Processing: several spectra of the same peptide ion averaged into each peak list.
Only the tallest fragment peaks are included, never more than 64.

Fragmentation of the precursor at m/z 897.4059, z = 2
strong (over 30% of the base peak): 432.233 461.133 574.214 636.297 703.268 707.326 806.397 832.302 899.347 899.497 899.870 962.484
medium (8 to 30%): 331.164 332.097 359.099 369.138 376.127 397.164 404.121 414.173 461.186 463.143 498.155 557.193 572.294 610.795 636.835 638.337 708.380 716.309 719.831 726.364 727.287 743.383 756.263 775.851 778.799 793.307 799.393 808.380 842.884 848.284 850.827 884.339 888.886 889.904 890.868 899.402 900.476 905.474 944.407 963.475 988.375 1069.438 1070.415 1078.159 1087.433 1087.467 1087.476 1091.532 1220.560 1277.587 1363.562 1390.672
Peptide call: NEC[+57.0215]GIEEGVVAGM[+15.9949]PSTK, secure
Formula: C72H120N20O29S2
Calculated monoisotopic mass: 1792.7972 Da
Bond coverage: 11 of 16
Residues whose order the peaks leave open: N1-E2, G12-M13, P14-K17
Annotation: 707.326 = y7, 574.214 = b5, 806.397 = y8, 432.233 = y4, 636.297 = y6, 832.302 = b7, 703.268 = b6, 962.484 = y10, 461.133 = b4, 1390.672 = y14, 557.193 = b5-NH3, 905.474 = y9, 775.851 = y15^2, 610.795 = y12^2, 988.375 = b9, 1220.560 = y12, 404.121 = b3, 572.294 = y6-CH4SO, 376.127 = a3, 963.475 = y10 isotope, 1087.476 = b10, 1091.532 = y11, 888.886 = prec-NH3^2, 1069.438 = b10-H2O, 1070.415 = b10-NH3

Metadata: The sample originates from Zea mays. Fragmentation mode: CID.